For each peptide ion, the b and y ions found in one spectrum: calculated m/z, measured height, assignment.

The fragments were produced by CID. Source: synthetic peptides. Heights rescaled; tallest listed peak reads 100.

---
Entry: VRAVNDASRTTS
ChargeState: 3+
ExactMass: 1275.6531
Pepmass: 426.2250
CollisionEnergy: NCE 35
mass_to_charge: [207.098,256.177,270.666,276.143,308.145,311.661,327.214,328.180,363.698,369.175,407.214,464.246,485.265,535.789,540.325,551.278,586.313,622.315,655.352,726.389,737.342]
I: [3,3,6,3,1,10,3,23,68,6,6,10,6,10,7,100,35,10,13,1,3]
ion: ["y2+","b2+","b5++","y5++","y3+","y6++","b3+","b6++","b7++","y7++","b8++","y4+","b9++","b10++","b5+","y5+","b11++","y6+","b6+","b7+","y7+"]

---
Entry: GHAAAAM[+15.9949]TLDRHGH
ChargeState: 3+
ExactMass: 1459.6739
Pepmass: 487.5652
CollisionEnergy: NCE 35
mass_to_charge: [156.077,195.088,213.098,253.633,266.125,337.162,367.688,408.199,418.212,420.705,478.219,479.236,506.258,527.248,556.269,562.767,598.285,621.285,624.799,633.804,653.309,727.319,835.417,955.430]
I: [3,19,3,1,10,3,3,9,1,3,9,8,9,5,4,8,27,10,6,100,11,1,3,3]
ion: ["y1+","b2+","y2+","y4++","b3+","b4+","y6++","b5+","y7++","b9++","b10++","b6+","y4+","y9++","b11++","y10++","y11++","y5+","b12++","y12++","b13++","b8+","y7+","b10+"]

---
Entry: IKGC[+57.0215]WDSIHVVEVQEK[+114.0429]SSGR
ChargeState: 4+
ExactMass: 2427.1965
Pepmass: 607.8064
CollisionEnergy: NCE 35
mass_to_charge: [175.119,230.123,232.140,242.186,259.800,299.208,302.486,319.172,323.163,324.675,366.511,378.523,380.676,389.196,399.534,406.204,411.546,424.192,432.557,444.569,453.225,459.238,475.571,480.734,490.255,502.760,508.594,527.950,549.263,551.280,556.960,567.281,594.294,595.303,598.798,616.815,645.318,648.342,657.329,666.349,675.007,704.018,710.673,712.853,729.680,733.028,734.879,752.036,760.345,762.387,772.378,777.385,791.421,826.417,834.937,847.377,890.938,892.450,905.444,960.461,985.490,1004.512,1012.007,1055.523,1133.555,1196.588,1295.656]
I: [1,1,5,10,1,4,2,17,4,14,1,2,14,8,2,86,1,3,2,20,8,3,7,2,21,26,4,9,31,21,25,8,17,24,60,11,6,40,15,16,11,6,13,66,100,11,21,4,20,33,16,43,7,45,5,5,36,18,7,6,10,3,1,1,1,2,1]
ion: ["y1+","b4++","y2+","b2+","y6+++","b3+","y7+++","y3+","b5++","y5++","b9+++","y9+++","b6++","y6++","b10+++","y4+","y10+++","b7++","b11+++","y11+++","y7++","b4+","b12+++","b8++","y12+++","y8++","b13+++","y13+++","b9++","b14+++","y14+++","y9++","b15+++","y15+++","b10++","y10++","b5+","y5+","y16+++","y11++","b16+++","b17+++","y17+++","b12++","y18+++","b18+++","y12++","b19+++","b6+","b13++","y19+++","y6+","y13++","b14++","y14++","b7+","b15++","y15++","y7+","b8+","y16++","y8+","b16++","b17++","y9+","b10+","b11+"]

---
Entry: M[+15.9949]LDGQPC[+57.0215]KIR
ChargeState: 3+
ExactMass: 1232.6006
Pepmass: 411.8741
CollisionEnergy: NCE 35
mass_to_charge: [261.127,288.203,337.194,376.154,429.734,487.248,543.790,673.381]
I: [13,3,35,19,32,100,32,3]
ion: ["b2+","y2+","y5++","b3+","y7++","y8++","y9++","y5+"]

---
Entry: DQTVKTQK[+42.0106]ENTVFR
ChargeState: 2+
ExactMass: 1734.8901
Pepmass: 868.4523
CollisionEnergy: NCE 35
mass_to_charge: [244.093,322.187,345.140,421.256,444.209,486.261,522.303,636.346,646.852,673.352,696.386,707.862,746.910,765.389,801.410,810.939,935.495,971.516,1063.553,1100.558,1164.601,1214.601,1292.696,1315.649,1391.764,1414.717,1492.812,1561.786]
I: [2,6,8,5,3,1,7,19,27,15,20,1,29,19,23,60,29,7,32,4,100,3,43,1,6,2,2,4]
ion: ["b2+","y2+","b3+","y3+","b4+","b8++","y4+","y5+","y10++","b6+","y11++","b12++","y12++","y6+","b7+","y13++","y7+","b8+","y8+","b9+","y9+","b10+","y10+","b11+","y11+","b12+","y12+","b13+"]

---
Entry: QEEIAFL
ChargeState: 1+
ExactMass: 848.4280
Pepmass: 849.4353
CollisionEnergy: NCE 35
mass_to_charge: [258.108,279.170,350.207,387.151,463.292,500.235,571.272,592.334,718.341]
I: [2,2,1,13,3,20,53,3,100]
ion: ["b2+","y2+","y3+","b3+","y4+","b4+","b5+","y5+","b6+"]

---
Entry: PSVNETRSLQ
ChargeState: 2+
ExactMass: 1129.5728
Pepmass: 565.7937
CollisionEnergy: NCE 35
mass_to_charge: [185.092,260.160,284.160,347.193,398.203,424.217,436.217,473.751,492.759,503.294,517.267,527.246,604.341,628.294,733.384,784.395,847.427,871.427,946.495,984.511,1033.527]
I: [13,3,8,6,14,4,12,4,23,25,5,22,71,3,19,13,100,23,47,61,27]
ion: ["b2+","y2+","b3+","y3+","b4+","y7++","b8++","y8++","b9++","y4+","y9++","b5+","y5+","b6+","y6+","b7+","y7+","b8+","y8+","b9+","y9+"]

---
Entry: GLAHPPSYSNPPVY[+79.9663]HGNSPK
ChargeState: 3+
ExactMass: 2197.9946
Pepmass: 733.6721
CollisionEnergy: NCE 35
mass_to_charge: [331.198,379.209,441.679,476.262,502.262,512.746,539.740,561.272,588.266,609.799,639.321,645.287,659.333,660.346,813.851,823.410,862.377,882.351,910.904,934.909,978.425,979.433,981.419,1024.485,1026.952,1078.472,1175.525]
I: [2,10,1,2,2,2,4,3,100,2,2,3,2,1,2,2,6,4,66,2,3,1,2,44,3,12,7]
ion: ["y3+","b4+","y7++","b5+","y5+","b10++","y9++","b11++","y10++","b12++","y6+","y11++","b13++","b7+","y14++","b8+","y15++","y7+","y16++","b17++","b18++","y17++","y8+","b10+","b19++","y9+","y10+"]

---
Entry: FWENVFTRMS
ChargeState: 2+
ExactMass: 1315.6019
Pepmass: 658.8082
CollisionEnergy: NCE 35
mass_to_charge: [237.090,334.155,393.191,463.198,494.239,540.767,577.241,585.274,606.287,641.308,676.309,740.376,823.377,854.419,924.425,983.461,1080.526]
I: [7,26,22,11,30,67,7,11,85,100,33,11,11,33,7,52,37]
ion: ["y2+","b2+","y3+","b3+","y4+","b8++","b4+","y9++","b9++","y5+","b5+","y6+","b6+","y7+","b7+","y8+","b8+"]

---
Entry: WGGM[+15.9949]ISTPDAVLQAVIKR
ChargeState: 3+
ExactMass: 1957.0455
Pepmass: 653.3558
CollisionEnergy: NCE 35
mass_to_charge: [244.108,301.130,303.214,357.735,414.277,416.298,448.165,463.811,499.329,515.366,556.843,561.249,586.404,605.369,648.281,655.893,699.409,714.462,749.329,755.951,827.546,829.469,857.980,886.490,926.615,997.652,1032.446,1131.514,1209.731]
I: [2,3,2,1,3,3,8,1,8,5,2,13,8,31,10,6,100,13,2,38,7,17,48,60,2,1,2,2,1]
ion: ["b2+","b3+","y2+","y6++","y7++","y3+","b4+","y8++","y9++","y4+","y10++","b5+","y5+","y11++","b6+","y12++","y13++","y6+","b7+","y14++","y7+","y15++","y16++","y17++","y8+","y9+","b10+","b11+","y11+"]